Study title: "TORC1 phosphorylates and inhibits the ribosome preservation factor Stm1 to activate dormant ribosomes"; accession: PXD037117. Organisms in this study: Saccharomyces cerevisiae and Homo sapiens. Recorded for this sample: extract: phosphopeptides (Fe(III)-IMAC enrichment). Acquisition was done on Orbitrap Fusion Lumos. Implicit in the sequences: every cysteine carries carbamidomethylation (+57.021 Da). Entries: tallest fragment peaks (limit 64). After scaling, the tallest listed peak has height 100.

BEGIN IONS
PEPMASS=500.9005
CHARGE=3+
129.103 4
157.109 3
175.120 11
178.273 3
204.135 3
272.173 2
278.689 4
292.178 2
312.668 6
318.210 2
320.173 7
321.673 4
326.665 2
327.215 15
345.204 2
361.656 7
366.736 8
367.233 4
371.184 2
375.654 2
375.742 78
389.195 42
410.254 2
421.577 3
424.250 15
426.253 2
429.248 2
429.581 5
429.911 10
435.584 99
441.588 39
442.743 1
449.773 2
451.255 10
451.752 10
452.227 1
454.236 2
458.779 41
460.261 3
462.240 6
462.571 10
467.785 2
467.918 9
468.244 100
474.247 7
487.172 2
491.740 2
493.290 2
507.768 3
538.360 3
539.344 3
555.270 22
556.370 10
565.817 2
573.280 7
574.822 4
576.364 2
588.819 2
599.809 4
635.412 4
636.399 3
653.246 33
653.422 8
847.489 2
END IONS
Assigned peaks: 157.11: y1-H2O, 175.12: y1, 278.69: y4 2+, 292.18: a2, 320.17: b2, 327.22: y5 2+, 375.65: b6-H3PO4 2+, 375.74: y6 2+, 389.20: b3-H3PO4, 410.25: y7-H3PO4 2+, 458.78: y8-H3PO4 2+, 468.24: precursor-H3PO4 3+, 487.17: b3, 507.77: y8 2+, 538.36: y4-H2O, 539.34: y4-NH3, 556.37: y4, 576.36: PPPKR internal, 636.40: y5-NH3, 653.25: b5-H3PO4, 653.42: y5
Proposed sequence: RYS(ph)PS(ph)PPPKRR, 99%
Modified residues: phosphorylation on S3 and phosphorylation on S5; Chemical formula: C59H99N21O21P2; Monoisotopic mass: 1499.6800 Da; Precursor error: -0.2 ppm; Explained intensity: 53%; Cleavages seen: 6 of 10; Stretches of unproven order: R1-Y2, P4-S5, P8-R10